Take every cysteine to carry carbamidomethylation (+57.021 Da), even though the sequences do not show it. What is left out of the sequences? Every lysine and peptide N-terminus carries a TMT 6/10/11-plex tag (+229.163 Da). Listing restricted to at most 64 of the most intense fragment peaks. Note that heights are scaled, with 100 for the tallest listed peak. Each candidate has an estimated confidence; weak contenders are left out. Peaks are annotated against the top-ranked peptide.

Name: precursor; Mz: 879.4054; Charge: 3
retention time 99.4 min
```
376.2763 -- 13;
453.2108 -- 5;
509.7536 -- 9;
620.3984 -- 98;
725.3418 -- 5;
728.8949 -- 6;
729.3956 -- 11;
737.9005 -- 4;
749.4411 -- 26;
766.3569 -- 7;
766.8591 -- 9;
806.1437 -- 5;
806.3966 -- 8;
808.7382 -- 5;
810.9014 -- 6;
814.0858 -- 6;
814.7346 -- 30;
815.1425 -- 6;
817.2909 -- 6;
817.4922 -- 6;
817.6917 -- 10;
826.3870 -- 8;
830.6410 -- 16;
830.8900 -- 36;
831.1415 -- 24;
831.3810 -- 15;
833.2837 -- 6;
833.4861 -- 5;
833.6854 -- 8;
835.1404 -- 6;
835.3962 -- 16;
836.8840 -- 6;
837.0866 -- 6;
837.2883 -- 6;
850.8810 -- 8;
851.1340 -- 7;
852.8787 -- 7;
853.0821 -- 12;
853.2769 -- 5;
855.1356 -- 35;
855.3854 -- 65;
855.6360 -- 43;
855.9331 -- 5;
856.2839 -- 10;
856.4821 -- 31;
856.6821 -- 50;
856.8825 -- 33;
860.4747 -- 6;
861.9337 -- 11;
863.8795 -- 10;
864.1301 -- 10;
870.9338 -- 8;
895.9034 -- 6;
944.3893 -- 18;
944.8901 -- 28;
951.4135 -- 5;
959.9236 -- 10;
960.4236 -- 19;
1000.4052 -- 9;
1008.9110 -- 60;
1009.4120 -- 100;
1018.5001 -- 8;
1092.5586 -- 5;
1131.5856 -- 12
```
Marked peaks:
- 376.2763: y1 +K
- 620.3984: y3 +PF
- 749.4411: y4 +E
- 453.2108: b5++
- 1018.5001: b6 +I
- 509.7536: b6++
- 1131.5856: b7 +L
- 944.3893: b13++
- 1008.9110: b14++ +E
- 860.4747: y5-H2O
- 766.3569: b11-H3PO4++
- 959.9236: b14-H3PO4++
- 1000.4052: b14-NH3++
- 766.8591: b11-H3PO4++ isotope
- 944.8901: b13++ isotope
- 960.4236: b14-H3PO4++ isotope
- 1009.4120: b14++ isotope
Candidate: HM(+15.99)YNNILS(+79.97)DDTEEEPFK - 0.60; or HM(+15.99)YNNILSDDT(+79.97)EEEPFK - 0.40
Positional isomers that this scan does not fully resolve.
Organism: Plasmodium falciparum

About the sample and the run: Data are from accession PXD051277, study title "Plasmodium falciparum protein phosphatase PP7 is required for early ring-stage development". Sampled organism(s): Plasmodium falciparum 3D7. Sample details: strain: 3D7 DiCre PP7-HA:loxP; material: schizonts (saponin-lysed parasite pellet); medium: RPMI 1640 with Albumax II in human erythrocytes; extract: SMOAC phosphopeptide enrichment, basic reversed-phase fractionation; tmt channels: vehicle (DMSO) vs rapamycin-induced PP7 disruption, 5 each; fraction: fraction 4. Enzyme used for proteolysis: trypsin. The measurements used Orbitrap Eclipse as the mass spectrometer and CID for fragmentation.